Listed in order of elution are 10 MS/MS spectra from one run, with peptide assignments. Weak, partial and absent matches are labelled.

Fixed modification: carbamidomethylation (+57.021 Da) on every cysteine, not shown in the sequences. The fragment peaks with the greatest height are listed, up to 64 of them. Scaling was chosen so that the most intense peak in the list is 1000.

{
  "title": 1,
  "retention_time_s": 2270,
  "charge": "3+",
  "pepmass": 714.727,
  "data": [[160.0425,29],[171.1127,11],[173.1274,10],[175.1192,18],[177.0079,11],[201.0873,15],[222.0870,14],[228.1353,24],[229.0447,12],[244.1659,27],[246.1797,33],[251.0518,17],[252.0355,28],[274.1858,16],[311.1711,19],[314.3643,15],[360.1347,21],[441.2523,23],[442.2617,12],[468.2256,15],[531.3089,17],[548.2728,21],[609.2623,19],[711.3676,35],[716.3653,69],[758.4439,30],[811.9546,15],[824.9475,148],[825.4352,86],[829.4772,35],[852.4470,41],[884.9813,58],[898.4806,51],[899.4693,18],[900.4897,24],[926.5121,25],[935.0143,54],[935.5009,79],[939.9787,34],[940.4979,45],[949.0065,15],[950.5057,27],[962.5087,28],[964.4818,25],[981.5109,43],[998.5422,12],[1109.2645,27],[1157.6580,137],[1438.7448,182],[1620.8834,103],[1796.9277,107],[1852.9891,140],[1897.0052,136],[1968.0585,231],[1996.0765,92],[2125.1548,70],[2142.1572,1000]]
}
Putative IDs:
* RGQVISEEQRPGTPLFTVK, 90%
Monoisotopic mass: 2141.1593 Da
Source protein: Elongation factor 2 (EFT2, Q5A0M4)
Protein's organism: Candida albicans
Identified fragments: 246.1797 y2, 711.3676 b13-NH3++, 824.9475 b15++, 898.4806 b16++, 899.4693 b8, 940.4979 b17-NH3++, 949.0065 b17++, 998.5422 b18++, 1438.7448 b13, 1897.0052 b17, 1968.0585 y18-H2O, 1996.0765 b18

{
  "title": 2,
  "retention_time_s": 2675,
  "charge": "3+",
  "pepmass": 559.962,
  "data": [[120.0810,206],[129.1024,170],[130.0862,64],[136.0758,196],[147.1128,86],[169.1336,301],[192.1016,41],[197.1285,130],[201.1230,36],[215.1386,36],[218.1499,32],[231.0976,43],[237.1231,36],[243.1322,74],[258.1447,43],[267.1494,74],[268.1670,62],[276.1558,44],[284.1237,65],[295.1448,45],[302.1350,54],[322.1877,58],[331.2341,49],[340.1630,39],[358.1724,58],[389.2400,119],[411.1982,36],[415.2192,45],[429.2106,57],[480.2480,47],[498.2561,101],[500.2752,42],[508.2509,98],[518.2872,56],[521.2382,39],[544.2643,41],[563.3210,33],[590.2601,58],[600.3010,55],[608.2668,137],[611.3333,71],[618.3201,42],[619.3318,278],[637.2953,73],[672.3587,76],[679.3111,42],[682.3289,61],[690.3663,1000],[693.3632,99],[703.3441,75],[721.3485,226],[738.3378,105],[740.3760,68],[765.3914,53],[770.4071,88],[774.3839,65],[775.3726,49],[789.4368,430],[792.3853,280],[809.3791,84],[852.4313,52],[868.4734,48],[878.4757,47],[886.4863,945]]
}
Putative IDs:
* NDKYSLAPVATELEK, 99%
Monoisotopic mass: 1676.8621 Da
Source protein: Phosphoglycerate kinase (PGK1, P46273)
Protein's organism: Candida albicans
Identified fragments: 129.1024 y1-H2O, 130.0862 y1-NH3, 136.0758 immonium Y, 147.1128 y1, 169.1336 internal PV-CO, 197.1285 internal PV, 201.1230 internal SL, 215.1386 internal EL-CO, 231.0976 internal TE, 243.1322 internal EL, 258.1447 y2-H2O, 268.1670 internal APV, 276.1558 y2, 284.1237 internal ATE-H2O, 302.1350 internal ATE, 340.1630 b3-H2O, 358.1724 b3, 389.2400 y3, 415.2192 internal ATEL, 498.2561 internal PVATE, 500.2752 y4-H2O, 518.2872 y4, 521.2382 b4, 590.2601 b5-H2O, 608.2668 b5, 619.3318 y5, 672.3587 y6-H2O, 690.3663 y6, 703.3441 b6-H2O, 721.3485 b6, 774.3839 b7-H2O, 775.3726 b7-NH3, 789.4368 y7, 792.3853 b7, 868.4734 y8-H2O, 886.4863 y8

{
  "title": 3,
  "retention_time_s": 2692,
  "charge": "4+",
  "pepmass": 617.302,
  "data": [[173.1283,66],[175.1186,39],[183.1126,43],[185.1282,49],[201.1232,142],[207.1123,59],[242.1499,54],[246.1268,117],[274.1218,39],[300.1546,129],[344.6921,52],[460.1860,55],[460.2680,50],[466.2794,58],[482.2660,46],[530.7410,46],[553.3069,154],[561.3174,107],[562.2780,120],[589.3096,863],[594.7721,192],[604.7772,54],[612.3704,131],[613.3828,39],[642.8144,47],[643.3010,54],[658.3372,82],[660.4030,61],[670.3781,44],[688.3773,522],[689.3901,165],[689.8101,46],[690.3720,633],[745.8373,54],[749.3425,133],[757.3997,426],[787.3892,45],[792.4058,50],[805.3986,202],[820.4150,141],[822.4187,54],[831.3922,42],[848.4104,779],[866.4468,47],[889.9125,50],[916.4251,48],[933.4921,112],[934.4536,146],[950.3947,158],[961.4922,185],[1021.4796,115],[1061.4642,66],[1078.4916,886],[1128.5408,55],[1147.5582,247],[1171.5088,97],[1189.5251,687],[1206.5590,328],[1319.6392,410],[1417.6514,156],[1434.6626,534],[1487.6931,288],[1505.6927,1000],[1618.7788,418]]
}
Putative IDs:
* GRVFEVCLADLQGSEDHSYRK, 98%
Monoisotopic mass: 2465.1758 Da
Source protein: Small ribosomal subunit protein eS1 (RPS1, P40910)
Protein's organism: Candida albicans
Identified fragments: 185.1282 internal LA, 242.1499 internal LQ, 246.1268 internal CL-CO, 274.1218 internal CL, 300.1546 internal LAD, 344.6921 b6++, 460.1860 internal CLAD, 460.2680 b4, 466.2794 y3, 530.7410 y9-H2O++, 553.3069 y4, 561.3174 a5, 589.3096 b5, 594.7721 y10-H2O++, 670.3781 b6-H2O, 688.3773 b6, 690.3720 y5, 787.3892 y6-H2O, 805.3986 y6, 820.4150 a7, 831.3922 b15++, 848.4104 b7, 889.9125 y15++, 916.4251 y7-H2O, 934.4536 y7, 961.4922 b8, 1021.4796 y8, 1061.4642 y9-NH3, 1078.4916 y9, 1147.5582 b10, 1189.5251 y10-NH3, 1206.5590 y10, 1319.6392 y11, 1417.6514 y12-NH3, 1434.6626 y12, 1487.6931 y13-H2O, 1505.6927 y13, 1618.7788 y14

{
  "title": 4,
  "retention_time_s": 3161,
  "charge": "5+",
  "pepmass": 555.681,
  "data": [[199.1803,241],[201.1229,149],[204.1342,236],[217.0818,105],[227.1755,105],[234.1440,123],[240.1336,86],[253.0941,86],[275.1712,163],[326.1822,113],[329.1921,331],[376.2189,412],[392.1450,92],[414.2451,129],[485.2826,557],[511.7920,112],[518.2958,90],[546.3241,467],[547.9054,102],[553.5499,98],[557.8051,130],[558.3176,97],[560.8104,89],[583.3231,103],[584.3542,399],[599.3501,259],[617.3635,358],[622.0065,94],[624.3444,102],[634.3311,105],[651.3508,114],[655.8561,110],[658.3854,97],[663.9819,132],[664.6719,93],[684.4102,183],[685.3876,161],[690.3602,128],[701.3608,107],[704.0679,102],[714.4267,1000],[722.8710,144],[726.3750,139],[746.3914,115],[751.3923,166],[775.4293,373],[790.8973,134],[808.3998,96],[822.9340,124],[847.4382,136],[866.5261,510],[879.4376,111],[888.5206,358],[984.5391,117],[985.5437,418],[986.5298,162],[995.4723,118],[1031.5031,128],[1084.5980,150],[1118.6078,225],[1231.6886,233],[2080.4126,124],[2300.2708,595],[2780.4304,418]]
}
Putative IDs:
* DTLGYHDAHYKVVVFEDAPAGITAGK, 90%
Monoisotopic mass: 2773.3711 Da
Source protein: Glycerol-1-phosphatase (RHR2, Q5A7M9)
Protein's organism: Candida albicans
Identified fragments: 204.1342 y2, 217.0818 b2, 240.1336 internal APA, 275.1712 y3, 376.2189 y4, 392.1450 internal FED, 546.3241 y6, 599.3501 y7-H2O, 617.3635 y7, 663.9819 b17+++, 790.8973 b14-H2O++, 995.4723 b17++

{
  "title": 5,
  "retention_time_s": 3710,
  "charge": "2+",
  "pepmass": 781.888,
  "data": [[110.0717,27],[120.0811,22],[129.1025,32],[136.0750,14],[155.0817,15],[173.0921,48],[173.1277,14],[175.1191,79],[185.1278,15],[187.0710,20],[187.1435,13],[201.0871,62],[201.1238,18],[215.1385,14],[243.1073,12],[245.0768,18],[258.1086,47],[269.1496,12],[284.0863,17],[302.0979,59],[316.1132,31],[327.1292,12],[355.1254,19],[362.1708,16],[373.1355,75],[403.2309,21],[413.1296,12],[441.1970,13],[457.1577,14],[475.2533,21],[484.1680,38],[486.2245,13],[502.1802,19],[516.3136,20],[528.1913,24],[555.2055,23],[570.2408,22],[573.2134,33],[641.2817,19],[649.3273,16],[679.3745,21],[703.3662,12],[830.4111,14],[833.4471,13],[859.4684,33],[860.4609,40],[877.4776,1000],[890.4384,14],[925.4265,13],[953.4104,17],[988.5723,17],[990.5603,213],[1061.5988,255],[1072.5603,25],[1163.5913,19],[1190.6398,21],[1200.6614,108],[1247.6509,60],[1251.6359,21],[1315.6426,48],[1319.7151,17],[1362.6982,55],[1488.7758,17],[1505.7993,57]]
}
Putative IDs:
* AEDGEALPTYLLDR, 99%
Monoisotopic mass: 1561.7624 Da
Source protein: Ribosome biogenesis protein C3_06160C_A (CAALFM_C306160CA, P0CU36)
Protein's organism: Candida albicans
Identified fragments: 136.0750 immonium Y, 173.0921 a2, 175.1191 y1, 185.1278 internal AL, 187.0710 internal GE, 201.0871 b2, 245.0768 internal ED, 258.1086 internal GEA, 284.0863 internal EDG-H2O, 302.0979 internal EDG, 316.1132 b3, 355.1254 b4-H2O, 362.1708 internal PTY, 373.1355 b4, 403.2309 y3, 475.2533 internal LPTY, 484.1680 b5-H2O, 502.1802 b5, 516.3136 y4, 555.2055 b6-H2O, 573.2134 b6, 679.3745 y5, 703.3662 internal PTYLLD, 859.4684 y7-H2O, 877.4776 y7, 990.5603 y8, 1061.5988 y9, 1190.6398 y10, 1362.6982 y12

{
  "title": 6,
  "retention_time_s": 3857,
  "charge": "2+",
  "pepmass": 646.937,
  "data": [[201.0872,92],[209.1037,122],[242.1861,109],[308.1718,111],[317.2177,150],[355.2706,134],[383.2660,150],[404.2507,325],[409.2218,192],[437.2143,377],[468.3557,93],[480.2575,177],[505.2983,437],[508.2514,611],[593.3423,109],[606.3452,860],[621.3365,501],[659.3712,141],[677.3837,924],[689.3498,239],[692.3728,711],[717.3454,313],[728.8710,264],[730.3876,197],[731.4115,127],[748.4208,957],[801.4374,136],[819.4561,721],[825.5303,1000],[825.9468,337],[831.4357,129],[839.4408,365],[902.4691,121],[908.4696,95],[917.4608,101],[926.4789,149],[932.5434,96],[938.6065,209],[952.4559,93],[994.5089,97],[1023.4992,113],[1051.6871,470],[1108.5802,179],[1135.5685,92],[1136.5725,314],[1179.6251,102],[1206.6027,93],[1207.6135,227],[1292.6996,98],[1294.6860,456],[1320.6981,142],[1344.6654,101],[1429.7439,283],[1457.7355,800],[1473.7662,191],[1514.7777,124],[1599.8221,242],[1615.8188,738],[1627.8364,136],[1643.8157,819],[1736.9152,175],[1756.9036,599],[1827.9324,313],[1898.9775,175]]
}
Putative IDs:
* LKLIPLEVIVR, 90%
Monoisotopic mass: 1291.8591 Da
Identified fragments: 242.1861 b2, 355.2706 b3, 468.3557 b4, 825.5303 y7, 938.6065 y8, 1051.6871 y9

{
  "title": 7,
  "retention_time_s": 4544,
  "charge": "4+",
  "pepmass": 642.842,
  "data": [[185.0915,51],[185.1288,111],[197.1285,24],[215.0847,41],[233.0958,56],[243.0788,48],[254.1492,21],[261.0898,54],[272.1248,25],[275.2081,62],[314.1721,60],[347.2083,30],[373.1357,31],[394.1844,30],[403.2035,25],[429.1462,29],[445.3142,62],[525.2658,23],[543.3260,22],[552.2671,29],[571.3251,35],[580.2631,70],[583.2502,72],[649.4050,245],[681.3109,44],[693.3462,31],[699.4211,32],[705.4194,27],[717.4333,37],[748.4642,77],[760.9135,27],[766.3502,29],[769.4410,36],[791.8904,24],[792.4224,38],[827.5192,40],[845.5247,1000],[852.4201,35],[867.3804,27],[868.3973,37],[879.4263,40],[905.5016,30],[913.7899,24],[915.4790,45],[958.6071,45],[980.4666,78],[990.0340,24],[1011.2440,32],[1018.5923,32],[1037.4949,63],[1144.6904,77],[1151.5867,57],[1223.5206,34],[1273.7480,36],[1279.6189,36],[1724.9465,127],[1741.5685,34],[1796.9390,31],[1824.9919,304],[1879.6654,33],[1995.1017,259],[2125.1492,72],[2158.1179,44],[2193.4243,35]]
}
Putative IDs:
* AIEMEGLTWGAHQWIPVGFGIKK, 99%
Monoisotopic mass: 2567.3359 Da
Source protein: Translation elongation factor 1 subunit beta (EFB1, A0A1D8PM35)
Protein's organism: Candida albicans
Identified fragments: 185.1288 b2, 197.1285 internal PV, 233.0958 internal EM-CO, 243.0788 internal EM-H2O, 254.1492 internal PVG, 261.0898 internal EM, 275.2081 y2, 314.1721 b3, 394.1844 internal GAHQ, 445.3142 y4, 571.3251 internal PVGFGI, 649.4050 y6, 769.4410 y14++, 845.5247 y8, 958.6071 y9, 1144.6904 y10, 1824.9919 y16, 1995.1017 y18

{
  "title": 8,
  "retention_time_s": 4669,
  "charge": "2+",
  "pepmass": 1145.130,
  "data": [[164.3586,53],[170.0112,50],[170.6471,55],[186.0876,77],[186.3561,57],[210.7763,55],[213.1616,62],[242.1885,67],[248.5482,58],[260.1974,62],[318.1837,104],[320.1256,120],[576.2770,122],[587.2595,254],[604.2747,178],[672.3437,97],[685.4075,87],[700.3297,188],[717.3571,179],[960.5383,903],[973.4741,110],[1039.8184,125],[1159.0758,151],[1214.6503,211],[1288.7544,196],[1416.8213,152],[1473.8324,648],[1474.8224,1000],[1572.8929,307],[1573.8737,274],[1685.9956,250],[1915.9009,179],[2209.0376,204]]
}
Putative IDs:
* ANVDGFLVGGASLKPEFVDIIK, 90%
Monoisotopic mass: 2288.2416 Da
Source protein: Triosephosphate isomerase (TPI1, Q9P940)
Protein's organism: Candida albicans
Identified fragments: 186.0876 b2, 213.1616 internal LV, 242.1885 y2-H2O, 260.1974 y2, 318.1837 internal GFL, 320.1256 internal DGF, 576.2770 a6, 604.2747 b6, 700.3297 b7-NH3, 717.3571 b7, 960.5383 y8, 1288.7544 y11, 1416.8213 y13, 1473.8324 y14, 1572.8929 y15, 1685.9956 y16

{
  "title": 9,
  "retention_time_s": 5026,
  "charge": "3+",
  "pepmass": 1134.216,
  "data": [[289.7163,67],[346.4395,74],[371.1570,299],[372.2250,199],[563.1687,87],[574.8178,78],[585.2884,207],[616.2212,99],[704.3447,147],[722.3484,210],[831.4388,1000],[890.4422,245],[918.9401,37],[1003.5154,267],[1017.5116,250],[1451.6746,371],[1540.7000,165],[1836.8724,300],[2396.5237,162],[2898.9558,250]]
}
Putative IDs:
* [Acetyl]-AQELTHPAIKDGWFAEISDTMWPGQAMSLK, 90%
Monoisotopic mass: 3399.6268 Da
Source protein: Spermidine synthase (SPE3, Q59Z50)
Protein's organism: Candida albicans
Identified fragments: 371.1570 b3, 585.2884 b5, 704.3447 b6-H2O, 722.3484 b6, 831.4388 y8, 890.4422 b8, 918.9401 b16++, 1003.5154 b9, 1017.5116 y9, 1451.6746 y13, 1836.8724 b16

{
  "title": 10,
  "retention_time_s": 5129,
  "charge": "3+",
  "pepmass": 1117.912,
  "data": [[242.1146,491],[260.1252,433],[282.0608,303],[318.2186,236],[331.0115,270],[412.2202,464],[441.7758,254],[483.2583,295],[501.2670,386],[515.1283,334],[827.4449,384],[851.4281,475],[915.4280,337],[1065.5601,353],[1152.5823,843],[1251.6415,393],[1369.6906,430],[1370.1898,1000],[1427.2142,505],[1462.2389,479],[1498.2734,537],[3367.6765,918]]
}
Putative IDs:
* TSAVAALTEVNSADEAELSKLVSTINANYIEK, 60%
* something else, 40%
Identified fragments: 242.1146 b3-H2O, 260.1252 b3, 412.2202 b5-H2O, 483.2583 b6-H2O, 501.2670 b6, 851.4281 y7, 1065.5601 y9, 1152.5823 y10, 1251.6415 y11, 1369.6906 y25++, 1370.1898 y25++ iso1

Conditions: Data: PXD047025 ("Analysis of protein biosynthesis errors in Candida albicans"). The material is from Candida albicans. Recorded for this sample: strain: T0; genotype: wild type; material: cells; medium: YPD; time: exponential phase (OD 1.0-1.5). Digestion enzyme: trypsin. Tandem mass spectra were obtained on Q Exactive.